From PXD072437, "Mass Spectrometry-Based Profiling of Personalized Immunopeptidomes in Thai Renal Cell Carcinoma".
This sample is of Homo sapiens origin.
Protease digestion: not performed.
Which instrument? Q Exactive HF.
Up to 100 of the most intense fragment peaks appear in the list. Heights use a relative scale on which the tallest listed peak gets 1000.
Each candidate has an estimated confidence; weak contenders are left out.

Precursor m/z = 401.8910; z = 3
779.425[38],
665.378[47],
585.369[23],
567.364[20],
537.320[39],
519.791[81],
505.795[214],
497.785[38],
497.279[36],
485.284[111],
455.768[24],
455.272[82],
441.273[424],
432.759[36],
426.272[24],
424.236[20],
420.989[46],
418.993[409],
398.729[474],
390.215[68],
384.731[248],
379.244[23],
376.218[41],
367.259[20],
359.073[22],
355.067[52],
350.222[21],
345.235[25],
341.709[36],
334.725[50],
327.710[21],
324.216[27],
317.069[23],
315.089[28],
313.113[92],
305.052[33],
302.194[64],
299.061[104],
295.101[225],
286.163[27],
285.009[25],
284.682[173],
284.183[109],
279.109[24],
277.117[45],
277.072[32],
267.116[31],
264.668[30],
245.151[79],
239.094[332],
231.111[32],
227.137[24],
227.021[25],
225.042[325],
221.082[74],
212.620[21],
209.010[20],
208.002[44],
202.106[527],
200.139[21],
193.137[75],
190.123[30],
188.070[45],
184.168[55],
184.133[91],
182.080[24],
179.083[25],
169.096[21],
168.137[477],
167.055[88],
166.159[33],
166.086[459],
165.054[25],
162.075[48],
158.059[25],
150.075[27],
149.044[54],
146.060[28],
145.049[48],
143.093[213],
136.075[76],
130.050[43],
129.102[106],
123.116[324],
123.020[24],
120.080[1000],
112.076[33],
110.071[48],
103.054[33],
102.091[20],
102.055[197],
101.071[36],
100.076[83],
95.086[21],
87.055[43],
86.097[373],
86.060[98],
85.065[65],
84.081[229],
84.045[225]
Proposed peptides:
- RQRLQNLEF [confident]
Modifications: none
Calculated mass: 1202.6520 Da
Share of listed intensity explained: 35%
Backbone bonds with an ion: 5 of 8
Source protein: Periplakin (PPL, O60437)
Position in protein: 854-862
Protein's organism: Homo sapiens
Neutral mass: 1202.651 Da
Annotation:
mz,ion
84.045,Imm-E-H2O
86.097,Imm-L/I
87.055,Imm-N
101.071,Imm-Q
102.055,Imm-E
120.080,Imm-F
166.086,y1
277.117,y2-H2O
341.709,b5(2+)
390.215,b6-NH3(2+)
398.729,b6(2+)
424.236,b3-NH3
441.273,b3
455.272,b7(2+)
519.791,b8(2+)
537.320,b4-NH3
665.378,b5-NH3
779.425,b6-NH3